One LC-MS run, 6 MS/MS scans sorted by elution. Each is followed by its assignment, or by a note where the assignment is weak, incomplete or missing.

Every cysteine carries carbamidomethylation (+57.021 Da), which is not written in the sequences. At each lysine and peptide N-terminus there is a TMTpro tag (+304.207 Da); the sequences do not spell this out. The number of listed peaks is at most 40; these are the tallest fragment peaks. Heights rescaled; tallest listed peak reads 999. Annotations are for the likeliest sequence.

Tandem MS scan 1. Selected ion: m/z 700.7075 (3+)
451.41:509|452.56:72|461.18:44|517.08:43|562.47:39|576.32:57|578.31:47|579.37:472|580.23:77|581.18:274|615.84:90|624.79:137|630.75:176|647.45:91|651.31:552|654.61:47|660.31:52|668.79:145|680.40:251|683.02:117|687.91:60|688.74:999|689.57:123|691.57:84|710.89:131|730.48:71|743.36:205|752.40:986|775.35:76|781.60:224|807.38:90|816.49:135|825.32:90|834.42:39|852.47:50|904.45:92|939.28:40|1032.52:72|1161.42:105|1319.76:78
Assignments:
451.41 y1+
452.56 y1+ M+1
517.08 b7++
562.47 y2-NH3+
576.32 b3+
579.37 y2+
580.23 y2+ M+1
581.18 b8++
615.84 b9-H2O++
624.79 b9++
647.45 b4+
651.31 b10-H2O++
654.61 y9-H2O++
660.31 b10++
680.40 y3+
710.89 b11++
752.40 b12-H2O++
775.35 b5+
781.60 y4+
816.49 b13-H2O++
852.47 y5+
904.45 b6+
1032.52 b7+
1161.42 b8+
1319.76 b10+
Suggested sequence: EAAAQQ[Deamidated]QESATTQK
Posterior probability: 0.80
Lower-ranked matches: EAAAQ[Deamidated]QQESATTQK (0.10); EAAAQQQ[Deamidated]ESATTQK (0.10)
The doubt is over which residue is modified.
Observed mass: 2099.101 Da

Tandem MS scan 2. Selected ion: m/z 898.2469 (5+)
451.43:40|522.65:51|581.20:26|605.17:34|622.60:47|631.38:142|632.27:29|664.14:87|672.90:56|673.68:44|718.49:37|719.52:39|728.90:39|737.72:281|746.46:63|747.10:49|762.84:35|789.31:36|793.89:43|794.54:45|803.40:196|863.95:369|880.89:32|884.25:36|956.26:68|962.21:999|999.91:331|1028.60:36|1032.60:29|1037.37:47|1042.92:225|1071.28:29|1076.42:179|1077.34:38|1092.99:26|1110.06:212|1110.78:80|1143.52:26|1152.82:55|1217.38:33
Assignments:
451.43 y1+
631.38 b9++
718.49 b4+
789.31 b5+
803.40 b12++
863.95 y10++
962.21 y21+++
999.91 y22+++ or b16-H2O++
1032.60 b7+
1042.92 y23+++
1076.42 y24+++
1110.06 y25+++
Suggested sequence: QADVADQQTTELPAEN[Deamidated]GETENQSPASEEEKEAK
Posterior probability: 0.20
Lower-ranked matches: QADVADQQTTELPAENGETEN[Deamidated]QSPASEEEKEAK (0.15)
The doubt is over which residue is modified.
Observed mass: 4486.198 Da

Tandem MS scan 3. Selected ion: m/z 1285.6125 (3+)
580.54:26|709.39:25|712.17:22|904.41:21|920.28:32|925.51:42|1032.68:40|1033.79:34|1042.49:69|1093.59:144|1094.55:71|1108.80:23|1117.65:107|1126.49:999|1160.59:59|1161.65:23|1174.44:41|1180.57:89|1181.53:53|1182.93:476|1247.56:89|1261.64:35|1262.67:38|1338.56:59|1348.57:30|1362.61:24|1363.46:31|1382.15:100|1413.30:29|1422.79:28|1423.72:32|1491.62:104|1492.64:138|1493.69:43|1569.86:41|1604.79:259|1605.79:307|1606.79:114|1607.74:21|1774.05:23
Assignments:
709.39 y3+
904.41 b6+
925.51 y5+
1032.68 b7+
1093.59 y7+
1094.55 y7+ M+1
1126.49 y18++
1160.59 b8+
1161.65 b8+ M+1
1180.57 y8+
1181.53 y8+ M+1
1182.93 y19++
1247.56 y20++
1261.64 b9+
1362.61 b10+
1422.79 y10+
1491.62 b11+
1604.79 b12+
1605.79 b12+ M+1
Suggested sequence: QADVADQQTTELPAEN[Deamidated]GETENQSPASEEEK
Posterior probability: 0.60
Lower-ranked matches: QADVADQQTTELPAENGETEN[Deamidated]QSPASEEEK (0.20)
The doubt is over which residue is modified.
Observed mass: 3853.816 Da

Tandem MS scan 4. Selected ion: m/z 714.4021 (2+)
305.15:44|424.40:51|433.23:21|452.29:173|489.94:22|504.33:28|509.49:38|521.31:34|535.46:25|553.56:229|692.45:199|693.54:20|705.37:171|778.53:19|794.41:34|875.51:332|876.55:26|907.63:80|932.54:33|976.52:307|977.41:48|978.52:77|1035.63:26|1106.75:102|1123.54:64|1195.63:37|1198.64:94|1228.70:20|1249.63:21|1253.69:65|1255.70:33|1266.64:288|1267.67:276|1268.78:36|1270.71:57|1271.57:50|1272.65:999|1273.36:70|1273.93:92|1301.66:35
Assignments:
305.15 y2-NH3+
424.40 a1+
433.23 y4-NH3+
452.29 b1+
504.33 y5-NH3+
521.31 y5+
535.46 b2-H2O+
705.37 precursor-H2O++
778.53 y8+
794.41 b5+
875.51 y9+
876.55 y9+ M+1
907.63 b6+
976.52 y10+
977.41 y10+ M+1
978.52 b7+
1035.63 b8+
1106.75 b9+
1253.69 b10+
Suggested sequence: FTPSGIAGAFR
Posterior probability: 0.99
Lower-ranked matches: n/a
Elemental formula: C60[13C]7H103N15[15N]2O17 | Bond coverage: 9 of 10 | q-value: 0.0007 | Observed mass: 1426.790 Da | Residues whose order the peaks leave open: S4-G5

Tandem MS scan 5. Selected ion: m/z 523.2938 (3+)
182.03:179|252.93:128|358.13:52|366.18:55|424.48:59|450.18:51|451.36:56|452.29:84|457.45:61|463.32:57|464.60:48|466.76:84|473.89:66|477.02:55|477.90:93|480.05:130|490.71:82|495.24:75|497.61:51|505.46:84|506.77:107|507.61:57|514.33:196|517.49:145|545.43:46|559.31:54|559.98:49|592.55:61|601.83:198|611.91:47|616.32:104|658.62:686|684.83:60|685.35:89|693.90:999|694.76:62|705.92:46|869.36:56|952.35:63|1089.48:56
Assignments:
182.03 y1+
252.93 y2+
366.18 y3+
452.29 b6++
545.43 b7++
601.83 b8++
616.32 b3+
658.62 b9++
684.83 b10-H2O++
693.90 b10++
952.35 y8+
1089.48 b7+
Suggested sequence: VLVDDGWILAY
Posterior probability: 0.90
Lower-ranked matches: n/a
Elemental formula: C69[13C]7H115N13[15N]2O20 | Bond coverage: 6 of 10 | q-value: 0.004 | Observed mass: 1566.860 Da | Residues whose order the peaks leave open: V1-V3, D4-G6

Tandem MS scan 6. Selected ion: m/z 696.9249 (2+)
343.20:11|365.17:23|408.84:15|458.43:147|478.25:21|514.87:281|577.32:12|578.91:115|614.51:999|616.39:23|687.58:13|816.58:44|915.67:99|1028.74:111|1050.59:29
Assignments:
365.17 y3+
478.25 y4+
577.32 y5+
616.39 b3+
687.58 b4+
816.58 b5+
915.67 b6+
1028.74 b7+
Suggested sequence: VVLAEVIQAF
Posterior probability: 0.90
Lower-ranked matches: n/a
Elemental formula: C60[13C]7H110N12[15N]2O17 | Bond coverage: 5 of 9 | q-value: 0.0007 | Observed mass: 1391.835 Da | Residues whose order the peaks leave open: V1-L3, Q8-F10

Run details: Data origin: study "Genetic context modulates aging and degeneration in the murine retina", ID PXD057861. The sample under study is from Mus musculus. Half retinas extracted in methanol:acetonitrile:water, protein pellets resolubilized, reduced, alkylated, trypsin digested, C18 cleaned, TMTpro 16-plex labelled with pooled carrier; nanoLC 180 min on Orbitrap Eclipse with FAIMS, SPS MS3 real-time search, positive mode. Experimental condition: material: retina; mixed conditions: nine mouse strains at 4, 12 and 18 months, both sexes, plus pooled carrier channel. enzyme=trypsin. Mass spectrometer Orbitrap Eclipse, fragmentation CID. Fragments were measured at unit resolution, so match them within 0.5 m/z.